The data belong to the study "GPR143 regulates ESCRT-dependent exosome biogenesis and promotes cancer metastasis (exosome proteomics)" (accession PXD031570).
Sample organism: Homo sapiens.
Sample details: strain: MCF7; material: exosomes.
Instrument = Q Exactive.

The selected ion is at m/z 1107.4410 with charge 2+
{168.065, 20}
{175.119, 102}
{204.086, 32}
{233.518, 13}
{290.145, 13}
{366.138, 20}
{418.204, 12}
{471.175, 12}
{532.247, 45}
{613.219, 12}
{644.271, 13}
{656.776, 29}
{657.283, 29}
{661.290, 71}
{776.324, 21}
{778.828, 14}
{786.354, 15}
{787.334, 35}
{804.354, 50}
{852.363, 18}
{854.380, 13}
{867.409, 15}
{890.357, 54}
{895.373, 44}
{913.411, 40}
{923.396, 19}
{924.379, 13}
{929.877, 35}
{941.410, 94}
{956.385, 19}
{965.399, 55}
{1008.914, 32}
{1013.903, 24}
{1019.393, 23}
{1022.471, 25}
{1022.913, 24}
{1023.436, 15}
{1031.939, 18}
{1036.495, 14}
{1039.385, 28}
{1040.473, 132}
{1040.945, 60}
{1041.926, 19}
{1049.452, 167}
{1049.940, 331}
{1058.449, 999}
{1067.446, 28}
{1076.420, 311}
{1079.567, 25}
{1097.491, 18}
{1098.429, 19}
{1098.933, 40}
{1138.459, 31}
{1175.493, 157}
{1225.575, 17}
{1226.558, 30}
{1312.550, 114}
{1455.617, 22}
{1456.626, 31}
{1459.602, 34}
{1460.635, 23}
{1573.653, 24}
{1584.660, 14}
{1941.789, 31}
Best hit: VSAS(ph)SENFHVGENDENQDR
Assignment confidence: 90%
Alternative assignments: VSASS(ph)ENFHVGENDENQDR (5%)
Same sequence; the site is what is uncertain.
Mods: phosphorylation on S4; Elemental formula: C85H129N28O40P; Monoisotopic mass: 2212.8658 Da; Mass error: +0.7 ppm; Backbone bonds with an ion: 14 of 18; Protein: Sodium- and chloride-dependent neutral and basic amino acid transporter B(0+) (SLC6A14, Q9UN76); Neutral mass: 2212.867 Da; Order taken from the database: V1-S4, S5-E6
Fragment ions, assuming the first:
{168.065, 20} <unknown>
{175.119, 102} <y1>
{204.086, 32} <unknown>
{233.518, 13} <unknown>
{290.145, 13} <y2>
{366.138, 20} <unknown>
{418.204, 12} <y3>
{471.175, 12} <unknown>
{532.247, 45} <y4>
{613.219, 12} <unknown>
{644.271, 13} <y5-NH3>
{656.776, 29} <y11++>
{657.283, 29} <b7-H3PO4>
{661.290, 71} <y5>
{776.324, 21} <y6>
{778.828, 14} <y13-NH3++>
{786.354, 15} <unknown>
{787.334, 35} <y13++>
{804.354, 50} <b8-H3PO4>
{852.363, 18} <unknown>
{854.380, 13} <unknown>
{867.409, 15} <unknown>
{890.357, 54} <y7>
{895.373, 44} <y15++>
{913.411, 40} <unknown>
{923.396, 19} <unknown>
{924.379, 13} <unknown>
{929.877, 35} <y16-H3PO4++>
{941.410, 94} <b9-H3PO4>
{956.385, 19} <unknown>
{965.399, 55} <y17-H3PO4++>
{1008.914, 32} <y18-H3PO4++>
{1013.903, 24} <unknown>
{1019.393, 23} <y8>
{1022.471, 25} <unknown>
{1022.913, 24} <unknown>
{1023.436, 15} <unknown>
{1031.939, 18} <unknown>
{1036.495, 14} <unknown>
{1039.385, 28} <b9>
{1040.473, 132} <b10-H3PO4>
{1040.945, 60} <unknown>
{1041.926, 19} <unknown>
{1049.452, 167} <unknown>
{1049.940, 331} <unknown>
{1058.449, 999} <prec-H3PO4++>
{1067.446, 28} <unknown>
{1076.420, 311} <y9>
{1079.567, 25} <unknown>
{1097.491, 18} <b11-H3PO4>
{1098.429, 19} <prec-H2O++>
{1098.933, 40} <prec-NH3++>
{1138.459, 31} <b10>
{1175.493, 157} <y10>
{1225.575, 17} <unknown>
{1226.558, 30} <b12-H3PO4>
{1312.550, 114} <y11>
{1455.617, 22} <b14-H3PO4>
{1456.626, 31} <b14-H3PO4 iso1>
{1459.602, 34} <y12>
{1460.635, 23} <unknown>
{1573.653, 24} <y13>
{1584.660, 14} <b15-H3PO4>
{1941.789, 31} <b18-H3PO4>